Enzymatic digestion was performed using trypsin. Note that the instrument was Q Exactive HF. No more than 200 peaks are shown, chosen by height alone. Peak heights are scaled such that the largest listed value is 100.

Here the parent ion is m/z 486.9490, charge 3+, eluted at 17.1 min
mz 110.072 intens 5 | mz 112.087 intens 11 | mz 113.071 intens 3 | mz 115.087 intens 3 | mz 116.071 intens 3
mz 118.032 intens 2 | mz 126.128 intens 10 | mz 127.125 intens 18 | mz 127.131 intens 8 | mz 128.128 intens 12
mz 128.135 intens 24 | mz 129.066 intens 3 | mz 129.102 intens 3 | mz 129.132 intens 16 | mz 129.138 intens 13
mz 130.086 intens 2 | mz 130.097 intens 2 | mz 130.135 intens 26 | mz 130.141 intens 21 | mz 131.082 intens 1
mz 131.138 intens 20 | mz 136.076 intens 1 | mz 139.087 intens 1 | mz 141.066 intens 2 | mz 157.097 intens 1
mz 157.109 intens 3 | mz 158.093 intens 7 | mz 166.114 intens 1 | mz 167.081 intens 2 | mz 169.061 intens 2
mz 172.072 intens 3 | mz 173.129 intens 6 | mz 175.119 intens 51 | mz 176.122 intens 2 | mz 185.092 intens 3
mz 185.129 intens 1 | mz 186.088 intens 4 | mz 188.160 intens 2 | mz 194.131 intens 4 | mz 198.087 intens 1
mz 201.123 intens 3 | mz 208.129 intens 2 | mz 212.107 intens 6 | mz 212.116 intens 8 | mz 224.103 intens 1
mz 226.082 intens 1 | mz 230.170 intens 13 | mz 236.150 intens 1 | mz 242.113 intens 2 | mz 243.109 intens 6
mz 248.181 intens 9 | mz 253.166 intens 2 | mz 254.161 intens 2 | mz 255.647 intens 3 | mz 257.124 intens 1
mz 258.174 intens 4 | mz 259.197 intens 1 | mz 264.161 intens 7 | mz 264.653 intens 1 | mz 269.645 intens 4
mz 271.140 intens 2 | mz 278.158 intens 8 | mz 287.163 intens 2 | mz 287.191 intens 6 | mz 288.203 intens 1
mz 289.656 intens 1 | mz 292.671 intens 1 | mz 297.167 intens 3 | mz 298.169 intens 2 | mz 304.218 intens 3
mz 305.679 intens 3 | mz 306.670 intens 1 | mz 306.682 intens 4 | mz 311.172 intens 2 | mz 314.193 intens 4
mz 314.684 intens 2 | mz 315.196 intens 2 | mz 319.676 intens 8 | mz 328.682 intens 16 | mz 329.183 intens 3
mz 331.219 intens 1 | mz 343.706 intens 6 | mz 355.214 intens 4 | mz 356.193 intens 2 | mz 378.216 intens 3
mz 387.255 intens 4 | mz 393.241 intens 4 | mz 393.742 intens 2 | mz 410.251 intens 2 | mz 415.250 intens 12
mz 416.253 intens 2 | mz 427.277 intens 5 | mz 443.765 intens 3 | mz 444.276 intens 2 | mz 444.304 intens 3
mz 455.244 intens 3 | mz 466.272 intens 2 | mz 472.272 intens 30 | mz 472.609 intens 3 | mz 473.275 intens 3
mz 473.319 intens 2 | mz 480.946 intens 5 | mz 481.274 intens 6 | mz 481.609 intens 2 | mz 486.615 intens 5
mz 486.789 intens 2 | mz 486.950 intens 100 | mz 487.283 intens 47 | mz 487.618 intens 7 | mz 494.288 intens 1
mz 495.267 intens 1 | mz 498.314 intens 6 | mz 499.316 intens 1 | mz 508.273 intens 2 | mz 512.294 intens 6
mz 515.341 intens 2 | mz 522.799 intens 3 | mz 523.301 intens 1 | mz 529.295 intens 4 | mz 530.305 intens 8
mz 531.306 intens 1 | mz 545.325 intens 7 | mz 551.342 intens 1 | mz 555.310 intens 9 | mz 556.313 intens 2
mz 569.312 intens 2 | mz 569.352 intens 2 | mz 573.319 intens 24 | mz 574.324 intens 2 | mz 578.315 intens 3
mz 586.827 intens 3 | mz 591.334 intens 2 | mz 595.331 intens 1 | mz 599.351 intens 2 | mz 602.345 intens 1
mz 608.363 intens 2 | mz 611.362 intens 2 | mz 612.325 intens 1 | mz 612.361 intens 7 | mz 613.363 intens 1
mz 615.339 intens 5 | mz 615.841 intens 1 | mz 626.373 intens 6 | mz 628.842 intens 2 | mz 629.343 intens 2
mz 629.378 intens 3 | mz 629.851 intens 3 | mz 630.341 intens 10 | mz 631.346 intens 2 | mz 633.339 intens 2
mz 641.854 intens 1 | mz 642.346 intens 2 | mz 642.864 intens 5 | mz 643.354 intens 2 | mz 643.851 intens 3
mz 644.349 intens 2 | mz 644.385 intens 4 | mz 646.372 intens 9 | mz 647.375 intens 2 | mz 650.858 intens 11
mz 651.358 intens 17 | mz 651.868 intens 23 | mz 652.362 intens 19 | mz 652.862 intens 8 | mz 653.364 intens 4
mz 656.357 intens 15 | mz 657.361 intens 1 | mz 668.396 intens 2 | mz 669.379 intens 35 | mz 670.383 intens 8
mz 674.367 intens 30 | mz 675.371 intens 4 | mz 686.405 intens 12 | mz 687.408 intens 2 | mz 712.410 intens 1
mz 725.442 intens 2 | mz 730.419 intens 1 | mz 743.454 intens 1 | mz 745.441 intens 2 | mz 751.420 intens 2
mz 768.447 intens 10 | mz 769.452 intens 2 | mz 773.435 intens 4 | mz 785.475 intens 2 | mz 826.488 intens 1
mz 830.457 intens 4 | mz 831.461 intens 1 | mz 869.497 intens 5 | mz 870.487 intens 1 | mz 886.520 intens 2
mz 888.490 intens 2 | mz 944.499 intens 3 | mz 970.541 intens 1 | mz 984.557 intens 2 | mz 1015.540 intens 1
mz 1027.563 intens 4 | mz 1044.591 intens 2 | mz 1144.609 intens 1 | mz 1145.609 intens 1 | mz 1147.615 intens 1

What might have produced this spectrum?
[TMT6plex]-GQGTTVGNALRR
Est. probability: 99%

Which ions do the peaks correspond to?
immonium R-NH3 at 112.087; reporter at 126.128; reporter at 127.125; reporter at 127.131; reporter at 128.128; reporter at 128.135; internal VG-CO at 129.102; reporter at 129.132; reporter at 129.138; reporter at 130.135; reporter at 130.141; reporter at 131.138; internal VG at 157.097; y1-H2O at 157.109; y1-NH3 at 158.093; y2²⁺ at 166.114; internal GN at 172.072; internal TV-CO at 173.129; y1 at 175.119; y1 iso1 at 176.122; internal AL at 185.129; internal QG at 186.088; internal TV at 201.123; whole tag at 230.170; internal GNA at 243.109; y4²⁺ at 258.174; a1 at 259.197; internal VGN at 271.140; b1 at 287.191; y5-NH3²⁺ at 306.682; y2-NH3 at 314.193; y2 at 331.219; y6²⁺ at 343.706; internal GNAL at 356.193; a2 at 387.255; y7²⁺ at 393.241; y7²⁺ iso1 at 393.742; b2 at 415.250; b2 iso1 at 416.253; y3-NH3 at 427.277; y8²⁺ at 443.765; a3 at 444.276; y3 at 444.304; b3-NH3 at 455.244; b3 at 472.272; b3 iso1 at 473.275; prec-H2O³⁺ at 480.946; prec-NH3³⁺ at 481.274; prec-NH3³⁺ iso1 at 481.609; prec³⁺ at 486.950; prec³⁺ iso1 at 487.283; prec³⁺ iso2 at 487.618; y9²⁺ at 494.288; y4-NH3 at 498.314; y4-NH3 iso1 at 499.316; y4 at 515.341; y10²⁺ at 522.799; y10²⁺ iso1 at 523.301; a4 at 545.325; b4-H2O at 555.310; b4-H2O iso1 at 556.313; b4 at 573.319; b4 iso1 at 574.324; y11-NH3²⁺ at 578.315; y11²⁺ at 586.827; y5-NH3 at 612.361; y5-NH3 iso1 at 613.363; y5 at 629.378; b11²⁺ at 642.864; a5 at 646.372; a5 iso1 at 647.375; b5-H2O at 656.357; b5-H2O iso1 at 657.361; y6-NH3 at 669.379; y6-NH3 iso1 at 670.383; b5 at 674.367; b5 iso1 at 675.371; y6 at 686.405; y6 iso1 at 687.408; a6 at 745.441; y7-NH3 at 768.447; y7-NH3 iso1 at 769.452; b6 at 773.435; y7 at 785.475; b7 at 830.457; b7 iso1 at 831.461; y8-NH3 at 869.497; y8 at 886.520; b8 at 944.499; y9-NH3 at 970.541; b9 at 1015.540; y10-NH3 at 1027.563; y10 at 1044.591

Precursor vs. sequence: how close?
m/z calculated: 486.9495. Resulting error: -1.0 ppm.

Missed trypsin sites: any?
The count is 1, after R11.

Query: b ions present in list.
b1, b2, b3, b4, b5, b6, b7, b8, b9 and b11.

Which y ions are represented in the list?
y1, y2, y3, y4, y5, y6, y7, y8, y9, y10 and y11.